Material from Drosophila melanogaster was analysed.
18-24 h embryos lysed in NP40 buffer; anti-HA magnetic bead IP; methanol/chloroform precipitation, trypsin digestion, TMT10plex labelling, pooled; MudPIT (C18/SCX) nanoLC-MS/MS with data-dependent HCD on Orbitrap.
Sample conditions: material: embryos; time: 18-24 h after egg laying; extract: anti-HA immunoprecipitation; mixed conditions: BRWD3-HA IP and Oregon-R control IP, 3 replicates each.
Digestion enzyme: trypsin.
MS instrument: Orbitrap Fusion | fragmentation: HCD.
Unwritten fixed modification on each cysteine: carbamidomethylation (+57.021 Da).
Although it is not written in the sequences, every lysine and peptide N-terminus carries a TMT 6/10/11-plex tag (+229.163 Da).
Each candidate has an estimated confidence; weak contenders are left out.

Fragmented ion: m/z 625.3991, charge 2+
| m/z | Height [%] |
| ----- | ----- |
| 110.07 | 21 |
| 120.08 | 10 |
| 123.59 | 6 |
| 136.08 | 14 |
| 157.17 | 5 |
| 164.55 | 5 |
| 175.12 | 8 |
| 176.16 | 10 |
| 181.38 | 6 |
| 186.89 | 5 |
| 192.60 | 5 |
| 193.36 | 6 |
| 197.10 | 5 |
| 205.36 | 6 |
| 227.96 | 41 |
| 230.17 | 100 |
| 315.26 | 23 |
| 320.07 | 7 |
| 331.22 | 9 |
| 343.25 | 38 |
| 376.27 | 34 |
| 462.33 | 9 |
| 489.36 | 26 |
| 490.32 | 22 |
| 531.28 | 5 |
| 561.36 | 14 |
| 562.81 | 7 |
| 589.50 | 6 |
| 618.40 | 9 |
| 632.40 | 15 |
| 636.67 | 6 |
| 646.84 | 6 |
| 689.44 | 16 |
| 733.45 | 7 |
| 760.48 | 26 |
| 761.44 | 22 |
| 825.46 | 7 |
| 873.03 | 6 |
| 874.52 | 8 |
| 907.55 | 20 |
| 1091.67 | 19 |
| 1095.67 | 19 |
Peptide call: LFAAELK (99%)
Formula: C54[13C]8H102N10[15N]2O14
Cleavages seen: 6 of 6
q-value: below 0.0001
Peaks accounted for:
y(1) 376.27
y(2) 489.36
y(3) 618.40
y(4) 689.44
y(5) 760.48
y(6) 907.55
b(1) 343.25
b(2) 490.32
b(3) 561.36
b(4) 632.40
b(5) 761.44
b(6) 874.52
a(1) 315.26
a(2) 462.33
a(5) 733.45
immonium F 120.08
whole tag 230.17